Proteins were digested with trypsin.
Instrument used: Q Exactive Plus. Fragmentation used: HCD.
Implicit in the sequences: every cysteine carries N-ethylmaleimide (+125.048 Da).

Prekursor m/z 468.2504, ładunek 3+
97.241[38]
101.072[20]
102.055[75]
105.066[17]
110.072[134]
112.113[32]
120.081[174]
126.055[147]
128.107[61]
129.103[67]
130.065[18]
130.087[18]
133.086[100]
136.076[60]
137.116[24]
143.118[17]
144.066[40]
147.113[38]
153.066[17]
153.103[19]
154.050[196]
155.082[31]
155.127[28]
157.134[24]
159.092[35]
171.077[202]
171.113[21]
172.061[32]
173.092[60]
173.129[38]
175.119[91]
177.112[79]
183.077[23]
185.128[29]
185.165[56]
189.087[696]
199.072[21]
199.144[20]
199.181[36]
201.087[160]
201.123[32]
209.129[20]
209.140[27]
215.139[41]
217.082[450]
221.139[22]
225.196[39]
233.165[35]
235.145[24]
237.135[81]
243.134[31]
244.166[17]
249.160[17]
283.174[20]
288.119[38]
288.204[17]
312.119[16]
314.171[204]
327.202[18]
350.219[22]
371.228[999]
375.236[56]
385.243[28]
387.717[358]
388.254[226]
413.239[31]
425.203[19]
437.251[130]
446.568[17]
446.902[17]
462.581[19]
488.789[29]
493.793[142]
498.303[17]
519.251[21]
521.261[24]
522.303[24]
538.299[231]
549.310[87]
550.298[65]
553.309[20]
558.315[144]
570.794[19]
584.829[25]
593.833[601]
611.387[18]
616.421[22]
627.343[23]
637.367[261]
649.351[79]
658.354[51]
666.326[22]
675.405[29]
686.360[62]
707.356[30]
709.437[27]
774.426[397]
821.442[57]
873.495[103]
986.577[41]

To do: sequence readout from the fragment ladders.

Since the precursor at m/z 468.2504 has charge 3+, its neutral mass is 1401.729 Da.

y ladder from the C-terminus, baseline water + proton = 19.018:
y1 175.119: +156.101 = R
y2 288.204: +113.085 = L/I
y3 375.236: +87.032 = S
y4 538.299: +163.063 = Y
y5 637.367: +99.068 = V
y6 774.426: +137.059 = H
y7 873.495: +99.069 = V
y8 986.577: +113.082 = L/I
From the last y ion up to MH+: 416.16 = an open gap

b series, reading in from the N-terminus, initial value a proton (1.007):
b2 217.082: +216.075 = a mass that would fit D + T, or E + S
b3 288.119: +71.037 = A

Given the precursor mass, the b ion at 288.119 and the y ion at 986.577 break bonds that are 129.05 apart: E

Combined: {216.075}AELVHVYSLR. These steps give only the mass of each gap. Read L as L or I.

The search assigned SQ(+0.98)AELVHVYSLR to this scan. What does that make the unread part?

SQ(+0.98) weighs 216.075, for the gap of 216.075.
Whole peptide: calculated 1401.725 Da, measured 1401.729.

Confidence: 0.99
Ions assigned:
175.119	y1
288.204	y2
375.236	y3
538.299	y4
637.367	y5
774.426	y6
387.717	y6²⁺
873.495	y7
437.251	y7²⁺
986.577	y8
493.793	y8²⁺
558.315	y9²⁺
593.833	y10²⁺
658.354	y11²⁺
217.082	b2
288.119	b3
549.310	y9-H2O²⁺
584.829	y10-H2O²⁺
649.351	y11-H2O²⁺
199.072	b2-H2O
189.087	a2
173.092	internal-Q(+0.98)A-CO
173.129	internal-SL-CO
201.087	internal-Q(+0.98)A
201.123	internal-SL
209.140	internal-VH-CO
215.139	internal-EL-CO
237.135	internal-VH
243.134	internal-EL
314.171	internal-AEL
350.219	internal-LVH
413.239	internal-AELV
102.055	imm(E)
110.072	imm(H)
136.076	imm(Y)